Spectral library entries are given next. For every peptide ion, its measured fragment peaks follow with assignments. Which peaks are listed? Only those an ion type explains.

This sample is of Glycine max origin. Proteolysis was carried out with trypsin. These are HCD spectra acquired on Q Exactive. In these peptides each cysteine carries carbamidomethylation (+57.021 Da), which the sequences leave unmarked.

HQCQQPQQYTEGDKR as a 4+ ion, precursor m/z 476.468
136.076 / 20 <immonium Y>,
175.119 / 29 <y1>,
198.123 / 8 <internal-QP-CO>,
226.118 / 42 <internal-QP>,
238.135 / 4 <y4^2>,
248.113 / 4 <b2-H2O>,
249.098 / 3 <b2-NH3>,
266.124 / 37 <b2>,
269.097 / 4 <b4-NH3^2>,
277.610 / 28 <b4^2>,
303.214 / 100 <y2>,
341.640 / 7 <b5^2>,
353.179 / 8 <y6^2>,
354.177 / 16 <internal-QQP>,
407.866 / 19 <y10^3>,
408.144 / 19 <b3-H2O>,
418.240 / 4 <y3>,
426.155 / 26 <b3>,
490.227 / 19 <y8-NH3^2>,
498.741 / 6 <y8^2>,
554.213 / 28 <b4>,
554.255 / 30 <y9-NH3^2>,
562.769 / 4 <y9^2>,
586.294 / 4 <y5-H2O>,
604.304 / 15 <y5>,
611.296 / 33 <y10^2>,
682.271 / 23 <b5>,
705.351 / 29 <y6>,
868.414 / 18 <y7>,
996.473 / 22 <y8>
Confidence: 0.99

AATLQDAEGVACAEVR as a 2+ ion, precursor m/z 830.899
143.081 / 11 <b2>,
175.119 / 9 <y1>,
187.144 / 8 <internal-TL-CO>,
215.139 / 7 <internal-TL>,
226.118 / 27 <b3-H2O>,
244.093 / 9 <internal-QD>,
244.129 / 68 <b3>,
274.187 / 36 <y2>,
329.218 / 6 <a4>,
339.202 / 30 <b4-H2O>,
357.176 / 10 <internal-LQD>,
357.213 / 6 <b4>,
634.296 / 22 <y5>,
705.333 / 66 <y6>,
804.405 / 18 <y7>,
861.423 / 100 <y8>,
990.465 / 63 <y9>,
1061.500 / 59 <y10>,
1176.528 / 72 <y11>,
1287.566 / 14 <y12-NH3>,
1304.586 / 42 <y12>
Confidence: 0.99

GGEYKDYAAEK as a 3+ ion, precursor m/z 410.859
87.056 / 45 <a2>,
102.055 / 44 <immonium E>,
115.050 / 68 <b2>,
129.102 / 100 <y1-H2O>,
130.086 / 14 <y1-NH3>,
136.076 / 100 <immonium Y>,
147.113 / 61 <y1>,
209.618 / 12 <y4^2>,
244.092 / 9 <b3>,
258.145 / 15 <y2-H2O>,
276.155 / 11 <y2>,
347.192 / 51 <y3>,
350.134 / 11 <internal-GEY>,
418.229 / 32 <y4>,
549.758 / 13 <y9-H2O^2>,
696.318 / 34 <y6>
Confidence: 0.99